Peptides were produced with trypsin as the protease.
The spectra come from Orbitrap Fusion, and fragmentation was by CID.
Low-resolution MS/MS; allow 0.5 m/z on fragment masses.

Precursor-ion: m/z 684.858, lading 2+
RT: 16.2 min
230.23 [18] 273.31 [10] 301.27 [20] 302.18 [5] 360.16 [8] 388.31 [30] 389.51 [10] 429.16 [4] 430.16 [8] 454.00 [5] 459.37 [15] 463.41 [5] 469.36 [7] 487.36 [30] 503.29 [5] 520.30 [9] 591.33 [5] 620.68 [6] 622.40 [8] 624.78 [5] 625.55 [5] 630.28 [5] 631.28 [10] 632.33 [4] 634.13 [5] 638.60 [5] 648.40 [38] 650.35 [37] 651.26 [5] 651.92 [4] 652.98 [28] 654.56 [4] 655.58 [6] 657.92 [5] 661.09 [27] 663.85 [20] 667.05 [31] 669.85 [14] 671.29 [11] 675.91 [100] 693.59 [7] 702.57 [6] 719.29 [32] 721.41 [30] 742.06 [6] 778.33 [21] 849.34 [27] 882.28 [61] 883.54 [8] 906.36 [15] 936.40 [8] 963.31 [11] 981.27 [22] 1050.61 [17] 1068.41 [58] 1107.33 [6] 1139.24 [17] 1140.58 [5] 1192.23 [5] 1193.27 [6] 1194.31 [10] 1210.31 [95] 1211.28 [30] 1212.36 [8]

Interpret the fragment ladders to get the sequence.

Precursor at m/z 684.858 and 2+, hence neutral mass 1367.701 Da.

From a start of water plus a proton (19.018), the y ions read from the C-terminal end:
y? 463.41: +444.39 = a gap (could be K(+229.16) + S, in either order)
y? 520.30: +56.89 = G
y? 591.33: +71.03 = A
y? 648.40: +57.07 = G
y? 719.29: +70.89 = A
y? 882.28: +162.99 = Y
y? 981.27: +98.99 = V
y? 1068.41: +87.14 = S
From the last y ion to the intact peptide (MH+): 300.30 = A with the terminal +229.16

b fragments, read from the N-terminus, starting with one proton (1.007):
b1 301.27: +300.26 = A with the terminal +229.16
b2 388.31: +87.04 = S
b3 487.36: +99.05 = V
b4 650.35: +162.99 = Y
b5 721.41: +71.06 = A
b6 778.33: +56.92 = G
b7 849.34: +71.01 = A
b8 906.36: +57.02 = G
b10 1050.61: +144.25 = a gap (could be G + S, in either order)
b11 1107.33: +56.72 = G
Last b ion to MH+ minus water: 243.37 = a gap (could be D + Q, or E + N, or G + W, or R + S, in either order)

Partial sequence: [TMT6plex]-ASVYAGAG{144.25}G{243.37}.

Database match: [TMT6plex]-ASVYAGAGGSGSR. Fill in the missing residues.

GS accounts for the 144.25 gap (calc. 144.053).
SR accounts for the 243.37 gap (calc. 243.133).
The peptide's calculated mass is 1367.700 Da.

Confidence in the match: near certain
Interpreted peaks:
y5	463.41
y6	520.30
y7	591.33
y8	648.40
y9	719.29
y10	882.28
y11	981.27
y12	1068.41
b1	301.27
b2	388.31
b3	487.36
b4	650.35
b5	721.41
b6	778.33
b7	849.34
b8	906.36
b10	1050.61
b11	1107.33
y6-NH3	503.29
y8-H2O	630.28
y8-NH3	631.28
b3-H2O	469.36
a1	273.31
a3	459.37
a4	622.40
b9 or y11-H2O	963.31
prec-H2O^2	675.91
b4 M+1	651.26